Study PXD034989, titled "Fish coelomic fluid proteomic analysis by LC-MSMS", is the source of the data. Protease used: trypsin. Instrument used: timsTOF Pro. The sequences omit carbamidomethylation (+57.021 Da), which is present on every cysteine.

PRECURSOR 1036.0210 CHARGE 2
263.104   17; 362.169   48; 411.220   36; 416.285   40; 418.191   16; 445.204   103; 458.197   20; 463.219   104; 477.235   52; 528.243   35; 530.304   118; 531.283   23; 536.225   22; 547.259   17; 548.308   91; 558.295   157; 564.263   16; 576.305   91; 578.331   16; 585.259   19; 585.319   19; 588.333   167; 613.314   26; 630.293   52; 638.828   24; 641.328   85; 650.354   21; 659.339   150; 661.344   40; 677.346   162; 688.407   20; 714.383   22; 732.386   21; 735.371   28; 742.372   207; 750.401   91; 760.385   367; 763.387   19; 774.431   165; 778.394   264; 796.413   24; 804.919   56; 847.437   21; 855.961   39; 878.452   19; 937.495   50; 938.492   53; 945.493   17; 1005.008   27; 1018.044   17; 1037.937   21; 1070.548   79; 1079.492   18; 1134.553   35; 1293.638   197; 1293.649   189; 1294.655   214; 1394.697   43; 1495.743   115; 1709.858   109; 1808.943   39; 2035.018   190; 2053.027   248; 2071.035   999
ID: FDVTLTTPQMYSVGDVGLK - 0.99
Modifications: none
Elemental formula: C93H147N21O30S
Calculated mass: 2070.0343 Da
Precursor mass error: -3.3 ppm
Intensity explained: 68%
Stretches of unproven order: F1-D2, P8-M10, S12-V13, G14-D15, V16-K19
Peak annotations: 263.10 b2, 362.17 b3, 416.29 y4, 445.20 b4-H2O, 463.22 b4, 548.31 a5, 558.30 b5-H2O, 576.31 b5, 588.33 y6, 659.34 b6-H2O, 677.35 b6, 750.40 a7, 760.39 b7-H2O, 774.43 y8, 778.39 b7, 796.41 y15-NH3 2+, 804.92 y15 2+, 937.50 y9, 938.49 y9 iso1, 1134.55 b10, 1293.65 y12, 1294.66 y12 iso1, 1394.70 y13, 1495.74 y14, 1709.86 y16, 1808.94 y17, 2071.04 p